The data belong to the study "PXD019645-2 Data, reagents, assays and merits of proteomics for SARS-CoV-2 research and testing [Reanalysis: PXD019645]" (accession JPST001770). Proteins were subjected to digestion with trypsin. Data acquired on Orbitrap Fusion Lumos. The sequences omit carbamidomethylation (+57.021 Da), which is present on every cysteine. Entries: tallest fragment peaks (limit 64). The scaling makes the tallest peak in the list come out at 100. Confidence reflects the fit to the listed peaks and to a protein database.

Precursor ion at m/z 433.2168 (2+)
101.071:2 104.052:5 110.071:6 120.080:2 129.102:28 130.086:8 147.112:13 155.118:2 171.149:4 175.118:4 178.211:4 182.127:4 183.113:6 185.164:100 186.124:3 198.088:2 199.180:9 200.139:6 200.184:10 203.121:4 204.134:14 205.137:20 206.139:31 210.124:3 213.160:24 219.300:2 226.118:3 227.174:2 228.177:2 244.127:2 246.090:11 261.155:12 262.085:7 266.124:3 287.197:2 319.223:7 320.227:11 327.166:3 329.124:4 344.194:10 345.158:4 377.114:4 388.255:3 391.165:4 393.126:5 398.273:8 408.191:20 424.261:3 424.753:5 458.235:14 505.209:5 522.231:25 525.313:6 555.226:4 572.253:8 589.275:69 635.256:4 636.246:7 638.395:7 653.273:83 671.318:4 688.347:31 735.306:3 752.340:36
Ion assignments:
m/z 147.112: y1
m/z 261.155: y2
m/z 408.191: y3
m/z 522.231: y4
m/z 653.273: y5
m/z 752.340: y6
m/z 213.160: b2
m/z 344.194: b3
m/z 458.235: b4
m/z 129.102: y1-H2O
m/z 130.086: y1-NH3
m/z 244.127: y2-NH3
m/z 391.165: y3-NH3
m/z 505.209: y4-NH3
m/z 589.275: y5-CH4SO
m/z 636.246: y5-NH3
m/z 688.347: y6-CH4SO
m/z 735.306: y6-NH3
m/z 185.164: a2
m/z 246.090: int MN
m/z 262.085: int NM[Oxidation]
m/z 345.158: int VMN
m/z 393.126: int MNM[Oxidation]
m/z 104.052: imm(M)
Likeliest peptide: IVMNM[Oxidation]NK
P(correct): 99%
Modifications: oxidation on M5
Explained intensity: 70%
Bond coverage: 6 of 6
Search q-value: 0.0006